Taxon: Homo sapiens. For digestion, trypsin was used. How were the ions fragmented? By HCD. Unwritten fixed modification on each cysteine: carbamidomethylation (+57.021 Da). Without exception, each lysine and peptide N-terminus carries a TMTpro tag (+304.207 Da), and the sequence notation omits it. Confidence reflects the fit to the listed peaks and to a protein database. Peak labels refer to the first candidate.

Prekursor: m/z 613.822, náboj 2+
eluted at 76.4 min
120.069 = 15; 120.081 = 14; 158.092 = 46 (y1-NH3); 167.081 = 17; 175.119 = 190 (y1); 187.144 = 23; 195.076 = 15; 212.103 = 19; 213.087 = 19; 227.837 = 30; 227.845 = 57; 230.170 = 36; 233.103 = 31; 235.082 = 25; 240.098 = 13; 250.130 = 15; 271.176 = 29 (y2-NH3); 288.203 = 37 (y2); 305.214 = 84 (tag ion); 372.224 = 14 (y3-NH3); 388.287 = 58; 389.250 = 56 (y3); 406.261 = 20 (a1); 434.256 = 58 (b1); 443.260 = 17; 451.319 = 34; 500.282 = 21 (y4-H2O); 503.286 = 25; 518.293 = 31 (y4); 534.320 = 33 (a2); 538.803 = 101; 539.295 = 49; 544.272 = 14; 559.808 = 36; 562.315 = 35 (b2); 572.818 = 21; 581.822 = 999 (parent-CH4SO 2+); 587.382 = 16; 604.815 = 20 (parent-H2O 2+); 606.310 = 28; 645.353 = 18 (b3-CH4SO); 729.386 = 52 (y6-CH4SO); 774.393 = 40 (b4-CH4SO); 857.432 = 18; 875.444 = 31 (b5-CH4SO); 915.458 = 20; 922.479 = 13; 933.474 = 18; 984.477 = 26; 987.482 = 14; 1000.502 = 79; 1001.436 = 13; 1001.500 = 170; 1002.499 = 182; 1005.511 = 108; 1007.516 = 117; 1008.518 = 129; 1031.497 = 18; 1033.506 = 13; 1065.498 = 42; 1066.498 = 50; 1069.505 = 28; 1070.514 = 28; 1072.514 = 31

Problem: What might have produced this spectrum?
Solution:
  EQM(ox)ETIR | high

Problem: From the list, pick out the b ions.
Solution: b1 and b2.

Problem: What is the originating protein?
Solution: Probable ATP-dependent RNA helicase DDX41 (DDX41, Q9UJV9), residues 305 to 311.

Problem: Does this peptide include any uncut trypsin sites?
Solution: Missed cleavages: none.

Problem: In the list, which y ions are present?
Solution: y1, y2, y3 and y4.